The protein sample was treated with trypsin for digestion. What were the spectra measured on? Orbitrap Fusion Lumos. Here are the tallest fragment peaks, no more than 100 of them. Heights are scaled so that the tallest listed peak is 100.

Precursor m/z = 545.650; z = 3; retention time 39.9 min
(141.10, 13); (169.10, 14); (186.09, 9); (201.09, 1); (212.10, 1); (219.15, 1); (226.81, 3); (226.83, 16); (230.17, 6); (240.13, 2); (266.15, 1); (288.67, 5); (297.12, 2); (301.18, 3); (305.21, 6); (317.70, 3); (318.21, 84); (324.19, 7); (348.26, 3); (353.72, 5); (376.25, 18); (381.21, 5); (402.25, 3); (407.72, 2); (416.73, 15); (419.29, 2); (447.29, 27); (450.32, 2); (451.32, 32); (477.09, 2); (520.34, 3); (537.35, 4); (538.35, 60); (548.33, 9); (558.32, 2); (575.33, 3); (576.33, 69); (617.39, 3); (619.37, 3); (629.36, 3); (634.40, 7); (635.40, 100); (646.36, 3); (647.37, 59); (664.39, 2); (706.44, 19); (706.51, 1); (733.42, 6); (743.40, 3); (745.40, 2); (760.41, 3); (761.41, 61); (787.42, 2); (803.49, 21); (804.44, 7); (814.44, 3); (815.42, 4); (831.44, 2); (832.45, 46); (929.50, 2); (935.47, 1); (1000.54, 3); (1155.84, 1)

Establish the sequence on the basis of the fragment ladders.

The precursor is at m/z 545.650, its charge is 3+, and its neutral mass is 1633.928 Da.

y fragments, read from the C-terminus, starting with one water and one proton (19.018):
y1 451.32: +432.30 = K(+304.21)
y2 538.35: +87.03 = S
y3 635.40: +97.05 = P
y4 706.44: +71.04 = A
y5 803.49: +97.05 = P
Subtracting the last y ion from MH+: 831.45 = a gap (residues unknown)

Beginning at a proton (1.007), read the b ions from the N-terminus:
b1 376.25: +375.24 = A with the terminal +304.21
b2 447.29: +71.04 = A
b3 576.33: +129.04 = E
b4 647.37: +71.04 = A
b5 761.41: +114.04 = N
b6 832.45: +71.04 = A
b7 929.50: +97.05 = P
b8 1000.54: +71.04 = A
Remaining mass between the last b ion and MH+ - H2O: 616.38 = a gap (residues unknown)

The spectrum is assigned to [TMTpro]-AAEANAPAPSK[TMTpro], calculated mass 1633.928 Da.

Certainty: 0.99
Fragment annotation:
AP-CO internal 141.10
AP internal 169.10
AN internal 186.09
AE internal 201.09
APA internal 240.13
PAP internal 266.15
whole tag 305.21
y3 2+ 318.21
a1 348.26
y4 2+ 353.72
b1 376.25
y5 2+ 402.25
a2 419.29
b2 447.29
y1 451.32
y2-H2O 520.34
y2 538.35
a3 548.33
b3-H2O 558.32
b3 576.33
y3-H2O 617.39
a4 619.37
b4-H2O 629.36
y3 635.40
b4 647.37
y4 706.44
a5 733.42
b5-H2O 743.40
b5 761.41
y5 803.49
b6-H2O 814.44
b6-NH3 815.42
b6 832.45
b7 929.50
b8 1000.54